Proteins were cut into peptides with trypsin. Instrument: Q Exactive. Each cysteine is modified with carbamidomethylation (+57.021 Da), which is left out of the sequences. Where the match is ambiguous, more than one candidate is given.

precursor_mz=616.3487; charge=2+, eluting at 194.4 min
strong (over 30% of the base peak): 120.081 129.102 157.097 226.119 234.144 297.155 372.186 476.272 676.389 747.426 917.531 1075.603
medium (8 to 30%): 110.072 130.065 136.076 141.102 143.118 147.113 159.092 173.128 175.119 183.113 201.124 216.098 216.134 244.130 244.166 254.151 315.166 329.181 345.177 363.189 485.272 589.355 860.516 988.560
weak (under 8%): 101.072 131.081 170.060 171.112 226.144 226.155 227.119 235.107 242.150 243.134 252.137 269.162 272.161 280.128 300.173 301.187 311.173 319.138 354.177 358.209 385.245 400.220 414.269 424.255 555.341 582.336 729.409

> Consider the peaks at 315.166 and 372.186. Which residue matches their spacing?
The residue mass of glycine (G) is 57.021, which matches the gap of 57.020.

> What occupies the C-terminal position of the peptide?
Lysine, i.e. K.

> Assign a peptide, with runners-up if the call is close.
[Carbamyl]-LSAGIASILESK - very likely, 90%

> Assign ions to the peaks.
129.102 [a1]; 143.118 [GI-CO internal]; 147.113 [y1]; 157.097 [b1]; 171.112 [GI internal]; 173.128 [SI-CO internal]; 183.113 [SI-H2O internal]; 201.124 [SI internal]; 216.098 [SAG internal]; 216.134 [a2]; 226.119 [b2-H2O]; 234.144 [y2]; 242.150 [AGI internal]; 243.134 [LE internal]; 244.130 [b2]; 254.151 [IAS-H2O internal]; 272.161 [IAS internal]; 297.155 [b3-H2O]; 315.166 [b3]; 329.181 [SAGI internal]; 345.177 [y3-H2O]; 354.177 [b4-H2O]; 363.189 [y3]; 372.186 [b4]; 385.245 [IASI internal]; 476.272 [y4]; 485.272 [b5]; 589.355 [y5]; 676.389 [y6]; 729.409 [y7-H2O]; 747.426 [y7]; 860.516 [y8]; 917.531 [y9]; 988.560 [y10]; 1075.603 [y11]

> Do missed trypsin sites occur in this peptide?
Missed sites: 0.